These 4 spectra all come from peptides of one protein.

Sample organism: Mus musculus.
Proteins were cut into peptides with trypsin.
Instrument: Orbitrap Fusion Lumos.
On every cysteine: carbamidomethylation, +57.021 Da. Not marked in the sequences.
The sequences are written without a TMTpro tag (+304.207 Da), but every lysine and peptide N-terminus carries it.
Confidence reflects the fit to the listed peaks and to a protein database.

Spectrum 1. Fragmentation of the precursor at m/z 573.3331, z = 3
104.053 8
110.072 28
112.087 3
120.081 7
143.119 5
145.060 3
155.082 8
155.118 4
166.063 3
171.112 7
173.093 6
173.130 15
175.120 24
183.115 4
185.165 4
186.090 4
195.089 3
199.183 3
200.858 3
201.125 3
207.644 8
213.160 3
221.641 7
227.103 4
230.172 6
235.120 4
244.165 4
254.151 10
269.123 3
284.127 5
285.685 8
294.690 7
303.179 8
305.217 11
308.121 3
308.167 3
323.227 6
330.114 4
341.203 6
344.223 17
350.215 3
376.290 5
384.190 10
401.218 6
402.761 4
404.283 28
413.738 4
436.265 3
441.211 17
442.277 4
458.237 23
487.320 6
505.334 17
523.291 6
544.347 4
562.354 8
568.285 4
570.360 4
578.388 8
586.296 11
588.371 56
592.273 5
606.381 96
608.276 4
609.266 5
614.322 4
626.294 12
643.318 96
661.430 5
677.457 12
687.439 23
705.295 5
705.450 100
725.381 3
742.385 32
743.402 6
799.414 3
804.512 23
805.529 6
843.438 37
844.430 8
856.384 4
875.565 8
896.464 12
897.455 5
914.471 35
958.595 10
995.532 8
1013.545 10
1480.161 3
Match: VTTVVATVGQGPER (confidence 99%)
Ions assigned: 175.120: y1; 401.218: y3; 458.237: y4; 586.296: y5; 643.318: y6; 742.385: y7; 843.438: y8; 914.471: y9; 1013.545: y10; 404.283: b1; 505.334: b2; 606.381: b3; 705.450: b4; 804.512: b5; 875.565: b6; 384.190: y3-NH3; 441.211: y4-NH3; 568.285: y5-H2O; 626.294: y6-NH3; 896.464: y9-H2O; 897.455: y9-NH3; 995.532: y10-H2O; 487.320: b2-H2O; 588.371: b3-H2O; 687.439: b4-H2O; 958.595: b7-H2O; 376.290: a1; 578.388: a3; 677.457: a4; 143.119: int VA-CO; 155.082: int GP; 171.112: int VA; 173.093: int AT; 173.130: int TV-CO; 183.115: int TV-H2O; 186.090: int GQ; 201.125: int TV; 227.103: int PE; 284.127: int GPE; 112.087: R-NH3 immonium; 305.217: whole tag

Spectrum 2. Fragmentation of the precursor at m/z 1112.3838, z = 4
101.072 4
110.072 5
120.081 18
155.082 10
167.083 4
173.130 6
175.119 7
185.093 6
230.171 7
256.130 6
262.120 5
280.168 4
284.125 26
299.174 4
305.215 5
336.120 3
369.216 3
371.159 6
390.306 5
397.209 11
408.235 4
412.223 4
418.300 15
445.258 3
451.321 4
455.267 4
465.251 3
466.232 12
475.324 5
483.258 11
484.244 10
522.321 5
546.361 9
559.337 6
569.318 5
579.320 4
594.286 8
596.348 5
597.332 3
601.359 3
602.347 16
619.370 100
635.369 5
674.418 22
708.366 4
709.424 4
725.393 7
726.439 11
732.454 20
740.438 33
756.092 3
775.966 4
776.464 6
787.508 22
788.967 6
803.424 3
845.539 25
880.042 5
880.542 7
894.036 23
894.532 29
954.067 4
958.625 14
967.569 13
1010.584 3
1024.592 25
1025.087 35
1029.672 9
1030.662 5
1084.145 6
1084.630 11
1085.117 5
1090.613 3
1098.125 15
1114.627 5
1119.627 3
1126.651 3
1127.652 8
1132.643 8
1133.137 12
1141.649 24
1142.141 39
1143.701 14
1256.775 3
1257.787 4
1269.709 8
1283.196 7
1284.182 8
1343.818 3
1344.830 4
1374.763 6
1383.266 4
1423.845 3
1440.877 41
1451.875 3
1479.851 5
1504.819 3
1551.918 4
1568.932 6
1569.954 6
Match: LGAQLPNDRPLPPLFNFSPGELSIQPSLNAILIPPHLR (confidence 99%)
Ions assigned: 175.119: y1; 522.321: y4; 619.370: y5; 732.454: y6; 845.539: y7; 958.625: y8; 1029.672: y9; 1143.701: y10; 1256.775: y11; 1343.818: y12; 1440.877: y13; 1568.932: y14; 1126.651: y21++; 418.300: b1; 475.324: b2; 546.361: b3; 674.418: b4; 787.508: b5; 1269.709: b9; 635.369: b9++; 1479.851: b11; 740.438: b11++; 788.967: b12++; 894.036: b14++; 967.569: b15++; 1024.592: b16++; 1098.125: b17++; 1141.649: b18++; 1283.196: b21++; 1383.266: b23++; 408.235: y3-NH3; 602.347: y5-NH3; 1423.845: y13-NH3; 1551.918: y14-NH3; 775.966: y14-H2O++; 776.464: y14-NH3++; 1132.643: b18-H2O++; 1133.137: b18-NH3++; 1374.763: b23-NH3++; 390.306: a1; 1451.875: a11; 155.082: int PG; 167.083: int SP-H2O; 185.093: int SP; 262.120: int FN; 284.125: int PGE; 299.174: int LNA; 371.159: int SPGE; 397.209: int PGEL; 412.223: int PSLN; 445.258: int IPPH; 455.267: int PPLF; 483.258: int PSLNA; 484.244: int PGELS; 596.348: int PSLNAI; 101.072: Q immonium; 110.072: H immonium; 120.081: F immonium; 305.215: whole tag; 894.532: b14++ M+1; 1025.087: b16++ M+1; 1142.141: b18++ M+1; 1257.787: y11 M+1; 1344.830: y12 M+1

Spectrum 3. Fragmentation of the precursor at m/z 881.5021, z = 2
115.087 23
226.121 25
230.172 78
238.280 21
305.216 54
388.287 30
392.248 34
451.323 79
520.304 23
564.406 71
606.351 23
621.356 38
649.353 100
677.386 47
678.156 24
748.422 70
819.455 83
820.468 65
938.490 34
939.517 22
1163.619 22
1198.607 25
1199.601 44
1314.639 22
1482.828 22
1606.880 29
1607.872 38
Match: SQEVAYTDIK (confidence 99%)
Ions assigned: 451.323: y1; 564.406: y2; 392.248: b1; 520.304: b2; 649.353: b3; 748.422: b4; 819.455: b5; 1198.607: b8; 621.356: a3; 305.216: whole tag

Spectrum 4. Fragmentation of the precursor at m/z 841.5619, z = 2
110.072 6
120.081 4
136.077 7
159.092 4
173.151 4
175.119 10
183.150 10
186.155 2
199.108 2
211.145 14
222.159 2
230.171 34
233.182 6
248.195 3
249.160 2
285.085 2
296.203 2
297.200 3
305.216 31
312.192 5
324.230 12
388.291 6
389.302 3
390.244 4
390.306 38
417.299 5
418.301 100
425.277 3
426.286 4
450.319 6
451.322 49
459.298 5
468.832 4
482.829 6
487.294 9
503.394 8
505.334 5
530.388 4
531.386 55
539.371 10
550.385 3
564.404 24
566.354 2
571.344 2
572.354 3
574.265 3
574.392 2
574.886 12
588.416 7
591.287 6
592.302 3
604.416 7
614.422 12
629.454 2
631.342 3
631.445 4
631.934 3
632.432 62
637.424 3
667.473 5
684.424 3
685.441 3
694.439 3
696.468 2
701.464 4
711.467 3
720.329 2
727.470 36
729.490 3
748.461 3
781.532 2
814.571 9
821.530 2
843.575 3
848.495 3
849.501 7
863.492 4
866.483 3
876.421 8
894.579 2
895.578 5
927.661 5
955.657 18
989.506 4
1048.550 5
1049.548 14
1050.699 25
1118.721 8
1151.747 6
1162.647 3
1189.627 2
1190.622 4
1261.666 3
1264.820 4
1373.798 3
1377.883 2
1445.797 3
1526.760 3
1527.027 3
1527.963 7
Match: LITPIIYIK (confidence 99%)
Ions assigned: 451.322: y1; 564.404: y2; 727.470: y3; 1050.699: y6; 1151.747: y7; 1264.820: y8; 418.301: b1; 531.386: b2; 632.432: b3; 729.490: b4; 955.657: b6; 1118.721: b7; 614.422: b3-H2O; 390.306: a1; 503.394: a2; 927.661: a6; 183.150: int PI-CO; 199.108: int TP; 211.145: int PI; 312.192: int ITP; 324.230: int PII; 390.244: int IIY; 425.277: int ITPI; 487.294: int PIIY; 136.077: Y immonium; 305.216: whole tag
Probable co-eluting peptide: KGGILAIASLIGVEGGNSTR/3 at m/z 841.17, with 175.119: y1; 591.287: y6; 720.329: y7; 876.421: y9; 989.506: y10; 1189.627: y12

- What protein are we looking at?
  Glycogen synthase kinase-3 alpha (Gsk3a, Q2NL51).

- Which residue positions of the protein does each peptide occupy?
  VTTVVATVGQGPER (100-113), SQEVAYTDIK (114-123), LITPIIYIK (214-222), LGAQLPNDRPLPPLFNFSPGELSIQPSLNAILIPPHLR (410-447).

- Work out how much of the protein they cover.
  Coverage = 71/490 residues = 14%.